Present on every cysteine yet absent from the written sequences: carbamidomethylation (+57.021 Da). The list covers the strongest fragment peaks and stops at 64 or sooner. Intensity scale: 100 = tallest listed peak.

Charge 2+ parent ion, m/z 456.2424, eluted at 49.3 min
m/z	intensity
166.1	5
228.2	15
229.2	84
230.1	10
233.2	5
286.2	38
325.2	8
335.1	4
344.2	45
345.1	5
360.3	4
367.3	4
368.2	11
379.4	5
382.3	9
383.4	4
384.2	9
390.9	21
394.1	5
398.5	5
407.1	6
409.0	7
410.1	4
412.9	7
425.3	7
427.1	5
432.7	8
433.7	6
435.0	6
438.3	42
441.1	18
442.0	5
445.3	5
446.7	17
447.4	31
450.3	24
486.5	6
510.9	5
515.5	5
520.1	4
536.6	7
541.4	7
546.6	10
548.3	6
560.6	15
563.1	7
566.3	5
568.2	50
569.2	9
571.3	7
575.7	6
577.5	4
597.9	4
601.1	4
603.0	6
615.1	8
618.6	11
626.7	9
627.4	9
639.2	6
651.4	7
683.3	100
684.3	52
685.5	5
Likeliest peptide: RAPGWDPL (99%)
Molecular formula: C42H62N12O11; Theoretical neutral mass: 910.4661 Da; Explained intensity: 49%; Neutral mass: 910.470 Da
Ions assigned: 228.2 = b2 | 229.2 = y2 | 325.2 = b3 | 344.2 = y3 | 382.3 = b4 | 390.9 = b7 2+ | 447.4 = precursor-H2O 2+ | 568.2 = b5 | 569.2 = b5 iso1 | 683.3 = b6 | 684.3 = y6 | 685.5 = y6 iso1

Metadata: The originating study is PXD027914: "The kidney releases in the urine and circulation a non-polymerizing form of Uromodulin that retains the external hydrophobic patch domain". Species sampled: Homo sapiens. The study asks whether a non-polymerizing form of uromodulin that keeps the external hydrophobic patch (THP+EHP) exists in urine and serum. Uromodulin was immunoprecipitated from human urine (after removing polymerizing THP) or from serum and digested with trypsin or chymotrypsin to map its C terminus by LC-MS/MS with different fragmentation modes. Cleavage enzyme: chymotrypsin. Fragmentation by CID. Fragment tolerance: 0.5 m/z.